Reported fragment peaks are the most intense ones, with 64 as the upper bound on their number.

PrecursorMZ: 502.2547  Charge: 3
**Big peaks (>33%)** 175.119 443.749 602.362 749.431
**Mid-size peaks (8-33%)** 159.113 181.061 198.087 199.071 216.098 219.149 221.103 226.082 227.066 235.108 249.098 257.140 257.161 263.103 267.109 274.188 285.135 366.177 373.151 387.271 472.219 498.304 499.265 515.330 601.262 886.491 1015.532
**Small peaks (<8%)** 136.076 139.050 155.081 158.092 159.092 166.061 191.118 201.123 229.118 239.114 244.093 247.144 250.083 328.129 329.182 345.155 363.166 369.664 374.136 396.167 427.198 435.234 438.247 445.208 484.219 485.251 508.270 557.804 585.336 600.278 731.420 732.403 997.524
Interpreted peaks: 175.12 -> y1; 274.19 -> y2; 387.27 -> y3; 515.33 -> y4; 602.36 -> y5; 749.43 -> y6; 886.49 -> y7; 443.75 -> y7²⁺; 1015.53 -> y8; 508.27 -> y8²⁺; 557.80 -> y9²⁺; 244.09 -> b2; 158.09 -> y1-NH3; 257.16 -> y2-NH3; 498.30 -> y4-NH3; 585.34 -> y5-NH3; 731.42 -> y6-H2O; 732.40 -> y6-NH3; 435.23 -> y7-NH3²⁺; 997.52 -> y8-H2O; 499.27 -> y8-H2O²⁺; 226.08 -> b2-H2O; 227.07 -> b2-NH3; 373.15 -> b3-H2O; 374.14 -> b3-NH3; 472.22 -> b4-H2O; 601.26 -> b5-H2O; 369.66 -> b6-H2O²⁺; 216.10 -> a2; 363.17 -> a3; 201.12 -> internal VQ(+0.98)-CO; 219.15 -> internal FV-CO; 229.12 -> internal VQ(+0.98); 235.11 -> internal FS; 239.11 -> internal Q(+0.98)H-CO; 247.14 -> internal FV; 257.14 -> internal HF-CO; 263.10 -> internal DF; 267.11 -> internal Q(+0.98)H; 285.14 -> internal HF; 329.18 -> internal SQI; 366.18 -> internal VQ(+0.98)H
Top hit: QDFVQ(+0.98)HFSQIVR (prob. 0.99)
Mods: deamidation on Q5
Monoisotopic mass: 1503.7470 Da
Error: -3.2 ppm

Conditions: Sample origin: Homo sapiens. Sample conditions: clinical group: histologically normal; time: fetal; material: ovary; extract: SDS-PAGE gel protein fractionation; method: gel fractionation, LTQ Orbitrap Velos; fraction: 17. Protein digestion was performed with trypsin. For these spectra the fragmentation method was HCD.